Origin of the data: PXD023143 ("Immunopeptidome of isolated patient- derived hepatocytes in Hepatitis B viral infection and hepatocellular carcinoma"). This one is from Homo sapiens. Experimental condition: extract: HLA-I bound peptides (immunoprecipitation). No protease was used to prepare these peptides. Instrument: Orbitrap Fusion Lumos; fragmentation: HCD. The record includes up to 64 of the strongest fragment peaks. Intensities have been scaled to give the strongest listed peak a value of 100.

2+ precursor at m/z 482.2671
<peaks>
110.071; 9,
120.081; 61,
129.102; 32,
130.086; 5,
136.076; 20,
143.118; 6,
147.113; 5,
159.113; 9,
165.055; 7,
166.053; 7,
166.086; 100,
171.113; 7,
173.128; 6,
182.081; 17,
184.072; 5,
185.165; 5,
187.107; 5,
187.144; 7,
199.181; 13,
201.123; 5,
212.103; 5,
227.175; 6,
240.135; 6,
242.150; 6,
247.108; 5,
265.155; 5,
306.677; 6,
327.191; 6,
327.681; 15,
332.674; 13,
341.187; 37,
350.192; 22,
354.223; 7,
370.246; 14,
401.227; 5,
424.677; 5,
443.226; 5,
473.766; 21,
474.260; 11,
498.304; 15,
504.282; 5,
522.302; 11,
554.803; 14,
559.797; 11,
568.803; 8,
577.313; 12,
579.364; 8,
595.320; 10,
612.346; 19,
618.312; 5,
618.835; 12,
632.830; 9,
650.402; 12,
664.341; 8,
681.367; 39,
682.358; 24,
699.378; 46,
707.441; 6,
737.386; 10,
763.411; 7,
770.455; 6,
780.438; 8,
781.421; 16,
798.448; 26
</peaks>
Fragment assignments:
- imm. F, 120.081
- int SV-CO, 159.113
- y1, 166.086
- int SV, 187.107
- b2-NH3, 240.135
- int QI, 242.150
- y2, 265.155
- b5++, 306.677
- b6-H2O++, 341.187
- b6++, 350.192
- b3, 370.246
- int IQNS, 443.226
- b4, 498.304
- b5-NH3, 595.320
- b5, 612.346
- b6-H2O, 681.367
- b6-NH3, 682.358
- b6, 699.378
- a7, 770.455
- b7-H2O, 780.438
- b7-NH3, 781.421
- b7, 798.448
Peptide candidates:
1) KQIQNSVF, 0.98
Calculated monoisotopic mass: 962.5185 Da; Error: +1.2 ppm; Bond coverage: 5 of 7; Species: Homo sapiens; Precursor neutral mass: 962.520 Da